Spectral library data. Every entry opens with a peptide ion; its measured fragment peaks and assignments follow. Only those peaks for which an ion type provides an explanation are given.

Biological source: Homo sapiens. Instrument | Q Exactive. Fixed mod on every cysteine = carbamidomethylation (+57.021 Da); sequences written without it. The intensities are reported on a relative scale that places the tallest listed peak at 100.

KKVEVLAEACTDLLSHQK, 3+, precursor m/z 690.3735
147.112/20.3 (y(1))
185.128/17.1 (internal LA)
201.086/30.4 (internal AE)
201.123/14.2 (internal LS)
229.117/31.9 (internal VE)
257.162/18.3 (y(2)-H2O)
257.196/39.7 (b(2))
258.145/31.2 (y(2)-NH3)
272.123/18.7 (internal AEA)
275.171/37.8 (y(2))
328.185/23.4 (internal VEV)
356.266/28.3 (b(3))
363.217/18.3 (y(6)(2+))
412.229/38.4 (y(3))
413.239/19.3 (internal EVLA)
449.272/36.3 (b(8)(2+))
484.793/29.5 (b(9)(2+))
485.306/17.3 (b(4))
499.262/100.0 (y(4))
551.271/36.3 (y(9)(2+))
584.376/33.6 (b(5))
586.792/27.9 (y(10)(2+))
595.310/22.9 (y(5)-NH3)
612.344/78.9 (y(5))
672.842/45.9 (b(12)(2+))
684.696/14.5 (prec-NH3(3+))
685.036/24.7 (prec-NH3(3+) 13C)
697.461/33.5 (b(6))
725.425/57.9 (y(6))
729.386/18.9 (b(13)(2+))
743.368/18.3 (y(13)(2+))
768.494/30.9 (b(7))
840.456/93.4 (y(7))
857.428/15.3 (y(15)(2+))
897.534/46.4 (b(8))
906.958/15.2 (y(16)(2+))
941.507/75.6 (y(8))
968.573/49.0 (b(9))
971.008/18.5 (y(17)(2+))
971.502/25.2 (y(17)(2+) 13C)
1101.532/56.0 (y(9))
1128.607/15.9 (b(10))
1172.577/41.7 (y(10))
1301.625/24.8 (y(11))
1302.608/15.1 (y(11) 13C)
1303.625/15.4 (y(11) 13C2)
1372.651/28.8 (y(12))
Confidence: very strong, 99%

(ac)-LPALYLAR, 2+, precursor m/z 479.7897
86.097/100.0 (L/I immonium)
136.076/3.1 (Y immonium)
175.119/7.5 (y(1))
229.130/3.0 (y(2)-NH3)
246.156/8.6 (y(2))
249.160/4.0 (internal LY-CO)
277.156/1.7 (internal LY)
296.198/1.9 (a(3))
324.192/8.9 (b(3))
359.239/15.0 (y(3))
409.281/4.1 (a(4))
437.276/3.2 (b(4))
522.303/64.7 (y(4))
635.386/13.9 (y(5))
Confidence: very strong, 99%